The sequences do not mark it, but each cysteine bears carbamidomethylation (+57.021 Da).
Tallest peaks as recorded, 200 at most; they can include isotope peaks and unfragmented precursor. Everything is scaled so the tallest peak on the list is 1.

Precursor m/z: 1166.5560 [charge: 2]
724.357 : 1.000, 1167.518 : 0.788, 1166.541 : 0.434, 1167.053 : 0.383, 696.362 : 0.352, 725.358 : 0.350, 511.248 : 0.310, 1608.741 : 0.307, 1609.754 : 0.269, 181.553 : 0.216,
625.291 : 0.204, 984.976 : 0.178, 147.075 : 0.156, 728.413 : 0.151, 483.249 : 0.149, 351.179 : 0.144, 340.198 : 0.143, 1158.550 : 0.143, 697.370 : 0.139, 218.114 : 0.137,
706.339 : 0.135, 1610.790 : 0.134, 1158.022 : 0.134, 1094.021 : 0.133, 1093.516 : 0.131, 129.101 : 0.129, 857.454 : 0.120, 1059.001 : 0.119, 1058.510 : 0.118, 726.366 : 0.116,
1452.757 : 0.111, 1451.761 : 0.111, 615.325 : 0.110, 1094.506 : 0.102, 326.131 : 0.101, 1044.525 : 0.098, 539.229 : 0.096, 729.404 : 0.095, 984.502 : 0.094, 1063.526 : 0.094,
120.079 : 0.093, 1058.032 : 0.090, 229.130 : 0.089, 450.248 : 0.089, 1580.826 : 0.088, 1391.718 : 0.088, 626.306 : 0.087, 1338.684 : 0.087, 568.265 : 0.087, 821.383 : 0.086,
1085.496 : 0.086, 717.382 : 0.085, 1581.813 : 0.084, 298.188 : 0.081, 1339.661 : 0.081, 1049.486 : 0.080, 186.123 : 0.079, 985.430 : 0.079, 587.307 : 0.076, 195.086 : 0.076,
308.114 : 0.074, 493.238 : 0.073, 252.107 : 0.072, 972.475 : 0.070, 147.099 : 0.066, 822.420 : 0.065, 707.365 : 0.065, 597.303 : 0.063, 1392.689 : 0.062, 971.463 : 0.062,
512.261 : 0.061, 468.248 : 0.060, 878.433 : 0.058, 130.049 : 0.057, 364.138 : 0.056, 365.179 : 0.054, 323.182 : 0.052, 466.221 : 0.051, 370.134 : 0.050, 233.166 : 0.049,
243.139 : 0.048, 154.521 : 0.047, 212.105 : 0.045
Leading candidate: GKGMHGGVPGGKQFIENGSEFAQ
Assignment confidence: high
Mass error: -3.9 ppm
Intensity explained: 52%
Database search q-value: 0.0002
Protein match: Extracellular glycoprotein lacritin (LACRT, Q9GZZ8)
Protein's organism: Homo sapiens
Observed mass: 2331.097 Da
Order not fixed by the main ion series: G1-K2, G3-H5, P9-G10, G11-K12, Q13-F14, N17-E20
Annotation: 120.079 -> immonium F | 130.049 -> y1-17 | 147.075 -> y1 | 186.123 -> b2 | 195.086 -> int. HG | 212.105 -> int. PGG | 218.114 -> y2 | 252.107 -> int. HGG | 326.131 -> int. GMH | 340.198 -> int. PGGK | 351.179 -> int. HGGV | 365.179 -> y3 | 483.249 -> a5 | 493.238 -> b5-18 | 511.248 -> b5 | 568.265 -> b6 | 587.307 -> b13-18(2+) | 615.325 -> int. PGGKQF | 625.291 -> b7 | 696.362 -> a8 | 697.370 -> a8+i | 706.339 -> b8-18 | 717.382 -> b15-18(2+) | 724.357 -> b8 | 725.358 -> b8+i | 726.366 -> b8+2i | 878.433 -> b10 | 971.463 -> y19-17(2+) | 1049.486 -> b21-17(2+) | 1063.526 -> b12 | 1093.516 -> b22(2+) | 1094.021 -> b22(2+)+i | 1338.684 -> b14 | 1451.761 -> b15 | 1452.757 -> b15+i | 1580.826 -> b16 | 1608.741 -> y15 | 1609.754 -> y15+i

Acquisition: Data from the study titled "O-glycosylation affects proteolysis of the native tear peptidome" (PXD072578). The material is from Homo sapiens. Recorded for this sample: material: tear fluid; extract: endogenous peptides (10 kDa filtrate). The samples were not digested with a protease. MS instrument: Orbitrap Eclipse | fragmentation: HCD.